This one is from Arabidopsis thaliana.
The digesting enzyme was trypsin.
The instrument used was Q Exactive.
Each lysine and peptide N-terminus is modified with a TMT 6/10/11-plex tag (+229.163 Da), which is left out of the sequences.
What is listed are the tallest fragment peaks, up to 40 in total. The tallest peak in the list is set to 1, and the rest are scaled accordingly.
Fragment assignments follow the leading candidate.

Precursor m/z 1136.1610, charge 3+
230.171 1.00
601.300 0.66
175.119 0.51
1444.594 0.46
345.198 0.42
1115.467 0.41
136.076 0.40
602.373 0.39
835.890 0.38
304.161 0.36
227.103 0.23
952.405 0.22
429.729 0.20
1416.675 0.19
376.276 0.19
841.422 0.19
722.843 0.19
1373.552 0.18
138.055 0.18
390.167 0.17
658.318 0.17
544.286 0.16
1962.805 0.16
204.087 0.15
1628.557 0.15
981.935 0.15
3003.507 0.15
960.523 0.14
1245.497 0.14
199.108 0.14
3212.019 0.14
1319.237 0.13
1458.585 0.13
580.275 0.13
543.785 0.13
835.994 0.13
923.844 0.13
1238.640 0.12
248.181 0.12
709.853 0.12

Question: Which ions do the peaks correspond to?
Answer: 175.119 (y1 +R) | 304.161 (y2 +E) | 580.275 (y4 +FE) | 952.405 (y8) | 1115.467 (y9 +Y) | 1373.552 (y11 +EE) | 1444.594 (y12 +A) | 1962.805 (y16) | 345.198 (b1 +D) | 429.729 (b5^2) | 543.785 (b7^2 +LD) | 601.300 (b8^2 +D) | 658.318 (b9^2 +N) | 722.843 (b10^2 +E) | 835.890 (b12^2 +PE) | 981.935 (b14^2 +YE) | 1458.585 (y24-NH3^2) | 841.422 (b5-NH3) | 199.108 (int(EP-CO)) | 227.103 (int(EP)) | 390.167 (int(PEY)) | 136.076 (immonium Y) | 230.171 (cleaved tag) | 544.286 (b7^2 isotope)

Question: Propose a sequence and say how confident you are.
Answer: DERLDLDDNEPEYEAEEYGGEEFEER (confidence 99%)

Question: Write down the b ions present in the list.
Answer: b1, b5, b7, b8, b9, b10, b12 and b14.